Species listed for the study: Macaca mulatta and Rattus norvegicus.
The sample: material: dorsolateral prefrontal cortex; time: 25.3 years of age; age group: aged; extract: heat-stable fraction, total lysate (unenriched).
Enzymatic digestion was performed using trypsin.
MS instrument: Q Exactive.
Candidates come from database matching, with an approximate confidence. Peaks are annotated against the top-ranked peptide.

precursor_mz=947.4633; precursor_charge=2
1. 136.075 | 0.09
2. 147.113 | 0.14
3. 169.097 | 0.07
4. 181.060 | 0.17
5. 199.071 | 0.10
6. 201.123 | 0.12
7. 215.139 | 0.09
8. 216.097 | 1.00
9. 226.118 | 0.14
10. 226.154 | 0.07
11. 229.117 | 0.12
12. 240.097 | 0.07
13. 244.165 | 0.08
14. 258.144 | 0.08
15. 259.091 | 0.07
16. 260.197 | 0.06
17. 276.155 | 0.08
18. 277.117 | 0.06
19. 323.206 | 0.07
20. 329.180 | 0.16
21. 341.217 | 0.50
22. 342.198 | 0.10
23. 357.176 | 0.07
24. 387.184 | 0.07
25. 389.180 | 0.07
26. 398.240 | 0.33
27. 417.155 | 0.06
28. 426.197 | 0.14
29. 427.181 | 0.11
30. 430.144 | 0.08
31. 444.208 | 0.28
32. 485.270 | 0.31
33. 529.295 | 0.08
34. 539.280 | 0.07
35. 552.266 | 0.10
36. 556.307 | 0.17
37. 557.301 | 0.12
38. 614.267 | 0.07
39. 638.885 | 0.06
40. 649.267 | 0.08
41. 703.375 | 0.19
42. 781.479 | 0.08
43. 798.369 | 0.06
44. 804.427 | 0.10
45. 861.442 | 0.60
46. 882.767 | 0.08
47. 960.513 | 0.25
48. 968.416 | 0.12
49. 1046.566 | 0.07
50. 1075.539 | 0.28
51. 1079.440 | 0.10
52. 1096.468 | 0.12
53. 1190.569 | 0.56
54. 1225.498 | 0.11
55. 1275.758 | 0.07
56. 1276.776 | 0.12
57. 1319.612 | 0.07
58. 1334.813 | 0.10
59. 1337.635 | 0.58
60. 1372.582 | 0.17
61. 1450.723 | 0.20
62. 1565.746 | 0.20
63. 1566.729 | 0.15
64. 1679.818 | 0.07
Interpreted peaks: 147.11 = y1 | 244.17 = y2 | 341.22 = y3 | 398.24 = y4 | 485.27 = y5 | 556.31 = y6 | 703.38 = y7 | 804.43 = y8 | 861.44 = y9 | 960.51 = y10 | 1075.54 = y11 | 1190.57 = y12 | 1337.64 = y13 | 1450.72 = y14 | 1565.75 = y15 | 216.10 = b2 | 329.18 = b3 | 444.21 = b4 | 226.15 = y2-H2O | 323.21 = y3-H2O | 1319.61 = y13-H2O | 199.07 = b2-NH3 | 426.20 = b4-H2O | 427.18 = b4-NH3 | 539.28 = b5-H2O | 201.12 = int(LD-CO) | 229.12 = int(LD) | 258.14 = int(VGT) | 357.18 = int(QLD)
Proposed sequence: SQLDLFDDVGTFASGPPK, probability 99%
Calculated monoisotopic mass: 1892.9156 Da; Mass error: -1.9 ppm; Cleavages seen: 16 of 17; Residues the ladder does not order: S1-Q2